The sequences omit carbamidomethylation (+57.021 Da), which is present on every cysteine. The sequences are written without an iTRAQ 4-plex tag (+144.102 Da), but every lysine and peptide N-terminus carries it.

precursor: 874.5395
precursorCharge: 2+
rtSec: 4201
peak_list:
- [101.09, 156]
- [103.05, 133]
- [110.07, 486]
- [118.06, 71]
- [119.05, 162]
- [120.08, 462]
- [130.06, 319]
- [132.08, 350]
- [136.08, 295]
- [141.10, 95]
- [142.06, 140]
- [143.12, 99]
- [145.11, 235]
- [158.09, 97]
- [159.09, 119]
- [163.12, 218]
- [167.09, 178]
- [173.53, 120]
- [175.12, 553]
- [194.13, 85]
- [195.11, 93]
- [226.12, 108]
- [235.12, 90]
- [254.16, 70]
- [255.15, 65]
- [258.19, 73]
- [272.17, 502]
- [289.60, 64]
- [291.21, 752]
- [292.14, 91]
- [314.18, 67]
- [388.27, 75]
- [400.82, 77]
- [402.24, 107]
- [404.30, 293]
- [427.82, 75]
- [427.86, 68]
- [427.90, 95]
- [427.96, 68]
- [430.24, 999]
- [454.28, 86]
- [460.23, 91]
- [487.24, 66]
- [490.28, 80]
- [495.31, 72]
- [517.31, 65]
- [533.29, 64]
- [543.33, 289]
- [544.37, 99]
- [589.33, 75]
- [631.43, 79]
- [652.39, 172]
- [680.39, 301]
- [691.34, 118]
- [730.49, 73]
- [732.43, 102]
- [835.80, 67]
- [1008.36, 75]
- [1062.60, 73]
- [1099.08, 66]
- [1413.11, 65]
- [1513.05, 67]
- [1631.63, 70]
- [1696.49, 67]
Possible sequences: {"IGDLHPQIVNLLK": 0.99}
Modified residues: only the fixed ones; Formula: C75[13C]6H138N20[15N]2O20; Precursor mass error: +2.6 ppm; Bonds covered: 8 of 12; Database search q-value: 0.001; Protein match: Collagen alpha-3(VI) chain (COL6A3, P12111); Organism: Homo sapiens; Measured neutral mass: 1747.064 Da; Stretches of unproven order: G2-D3, P6-I8, N10-L11
Assigned peaks: 291.21 -> y1, 404.30 -> y2, 631.43 -> y4, 730.49 -> y5, 258.19 -> b1, 430.24 -> b3, 543.33 -> b4, 680.39 -> b5, 402.24 -> a3, 652.39 -> a5, 110.07 -> imm(H), 145.11 -> whole tag

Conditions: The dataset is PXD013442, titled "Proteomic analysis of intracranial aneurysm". Sample from Homo sapiens. Sample conditions: material: brain vessel tissue; groups in itraq mix: control and three intracranial aneurysm subgroups (pooled). Peptides were produced with trypsin as the protease. The instrument in this experiment was LTQ Orbitrap; ions were fragmented by HCD.